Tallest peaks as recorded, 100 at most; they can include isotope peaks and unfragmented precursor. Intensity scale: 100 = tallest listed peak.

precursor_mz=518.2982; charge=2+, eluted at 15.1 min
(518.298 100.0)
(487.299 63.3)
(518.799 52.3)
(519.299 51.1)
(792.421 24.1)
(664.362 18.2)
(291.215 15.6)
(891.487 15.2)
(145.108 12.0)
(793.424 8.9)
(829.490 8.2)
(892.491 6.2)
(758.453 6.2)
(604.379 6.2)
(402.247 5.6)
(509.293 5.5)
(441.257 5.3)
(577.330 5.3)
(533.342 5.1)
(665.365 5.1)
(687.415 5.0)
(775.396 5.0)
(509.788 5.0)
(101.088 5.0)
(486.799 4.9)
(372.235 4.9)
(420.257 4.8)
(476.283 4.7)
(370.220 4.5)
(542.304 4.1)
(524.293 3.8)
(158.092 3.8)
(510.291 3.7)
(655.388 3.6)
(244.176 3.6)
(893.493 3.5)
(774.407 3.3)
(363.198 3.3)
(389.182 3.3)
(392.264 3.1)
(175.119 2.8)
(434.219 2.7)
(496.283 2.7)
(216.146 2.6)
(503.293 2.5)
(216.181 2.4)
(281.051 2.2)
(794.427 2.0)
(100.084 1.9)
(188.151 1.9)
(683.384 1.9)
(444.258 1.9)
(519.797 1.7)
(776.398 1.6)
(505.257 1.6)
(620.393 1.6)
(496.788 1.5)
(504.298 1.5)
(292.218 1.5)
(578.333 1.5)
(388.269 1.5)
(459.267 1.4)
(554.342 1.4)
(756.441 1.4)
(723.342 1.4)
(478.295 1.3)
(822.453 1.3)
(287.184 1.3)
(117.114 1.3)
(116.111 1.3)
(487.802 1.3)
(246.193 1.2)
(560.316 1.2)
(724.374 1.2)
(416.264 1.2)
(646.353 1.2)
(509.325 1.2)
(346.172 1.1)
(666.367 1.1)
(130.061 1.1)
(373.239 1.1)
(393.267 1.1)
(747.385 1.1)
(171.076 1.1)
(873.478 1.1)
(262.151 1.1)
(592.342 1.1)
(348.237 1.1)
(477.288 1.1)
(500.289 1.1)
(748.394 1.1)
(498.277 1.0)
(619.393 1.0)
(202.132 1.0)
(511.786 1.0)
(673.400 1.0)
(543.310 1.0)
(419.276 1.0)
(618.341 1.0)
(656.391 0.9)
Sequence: [+144.1021]-VQSTITSR
Probability correct: 99%
Mods: an iTRAQ 4-plex tag on the N-terminus; Theoretical neutral mass: 1034.5842 Da; Bonds covered: 7 of 7; From protein: Inter-alpha-trypsin inhibitor heavy chain H2 (ITIH2, P19823); Location: 77-84; Organism: Homo sapiens; Measured neutral mass: 1034.582 Da; Residues whose order the peaks leave open: none
Assignments:
518.30: parent 2+
518.80: parent 2+ 13C
519.30: parent 2+ 13C2
792.42: y7
664.36: y6
145.11: intact tag
793.42: y7 13C
509.29: parent-H2O 2+
441.26: b3-H2O
577.33: y5
665.37: y6 13C
775.40: y7-NH3
509.79: parent-NH3 2+
372.24: b2
476.28: y4
542.30: b4-H2O
158.09: y1-NH3
510.29: parent-NH3 2+ 13C
655.39: b5-H2O
244.18: b1
774.41: y7-H2O
363.20: y3
175.12: y1
216.18: a1
794.43: y7 13C2
519.80: parent 2+ 13C3
776.40: y7-NH3 13C
578.33: y5 13C
459.27: b3
756.44: b6-H2O
117.11: reporter ion
116.11: reporter ion
560.32: b4
646.35: y6-H2O
346.17: y3-NH3
666.37: y6 13C2
373.24: b2 13C
262.15: y2
477.29: y4 13C
673.40: b5
543.31: b4-H2O 13C
656.39: b5-H2O 13C

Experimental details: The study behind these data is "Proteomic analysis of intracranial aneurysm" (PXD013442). The sample is from Homo sapiens. The study examines the proteomic basis of intracranial aneurysm formation, rupture and subsequent cerebral vasospasm. Pooled brain vessel tissue and serum from three patient subgroups with intracranial aneurysm and a control group without cerebrovascular disorder were compared by iTRAQ labelling, with each run holding all four groups. Sample conditions: material: brain vessel tissue; groups in itraq mix: control and three intracranial aneurysm subgroups (pooled). The peptides result from digestion with trypsin. Instrument: LTQ Orbitrap (fragmentation by HCD).